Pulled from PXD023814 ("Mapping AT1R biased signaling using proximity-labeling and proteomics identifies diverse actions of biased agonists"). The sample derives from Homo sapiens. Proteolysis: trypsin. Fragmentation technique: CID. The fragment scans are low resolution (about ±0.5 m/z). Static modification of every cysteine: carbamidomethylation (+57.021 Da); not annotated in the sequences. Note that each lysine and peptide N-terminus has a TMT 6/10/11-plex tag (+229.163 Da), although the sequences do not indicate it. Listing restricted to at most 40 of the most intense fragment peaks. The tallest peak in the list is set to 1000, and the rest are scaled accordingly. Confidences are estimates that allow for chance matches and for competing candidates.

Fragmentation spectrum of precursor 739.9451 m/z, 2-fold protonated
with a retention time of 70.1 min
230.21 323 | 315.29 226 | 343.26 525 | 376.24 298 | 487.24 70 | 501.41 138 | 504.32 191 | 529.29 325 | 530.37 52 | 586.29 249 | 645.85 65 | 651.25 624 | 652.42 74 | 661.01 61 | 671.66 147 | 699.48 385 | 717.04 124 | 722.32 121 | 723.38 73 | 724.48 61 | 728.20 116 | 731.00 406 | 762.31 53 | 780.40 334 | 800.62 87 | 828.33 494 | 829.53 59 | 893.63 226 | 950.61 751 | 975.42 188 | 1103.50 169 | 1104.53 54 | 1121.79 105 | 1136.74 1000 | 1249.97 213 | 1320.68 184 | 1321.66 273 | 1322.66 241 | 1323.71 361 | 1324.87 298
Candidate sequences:
- LWGLEFQK [99%]
PTMs: only the fixed ones; Molecular formula: C66[13C]8H113N13[15N]2O16; Monoisotopic mass: 1477.8699 Da; Share of listed intensity explained: 71%; Backbone bonds with an ion: 7 of 7; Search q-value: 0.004; Protein match: Ephrin-B2 (EFNB2, P52799); Protein's organism: Homo sapiens; Neutral mass: 1477.876 Da; Cleavage: one end was not made by the enzyme
What each peak is:
| m/z | ion |
|---|---|
| 1136.74 | y7 |
| 950.61 | y6 |
| 651.25 | y3 |
| 343.26 | b1 |
| 828.33 | b5 |
| 731.00 | precursor-H2O 2+ |
| 699.48 | b4 |
| 780.40 | y4 |
| 529.29 | b2 |
| 376.24 | y1 |
| 586.29 | b3 |
| 893.63 | y5 |
| 315.29 | a1 |
| 504.32 | y2 |
| 975.42 | b6 |
| 1103.50 | b7 |
| 501.41 | a2 |
| 652.42 | y3 13C |
| 487.24 | y2-NH3 |
| 829.53 | b5 13C |
| 1104.53 | b7 13C |
| 762.31 | y4-H2O |
| 530.37 | b2 13C |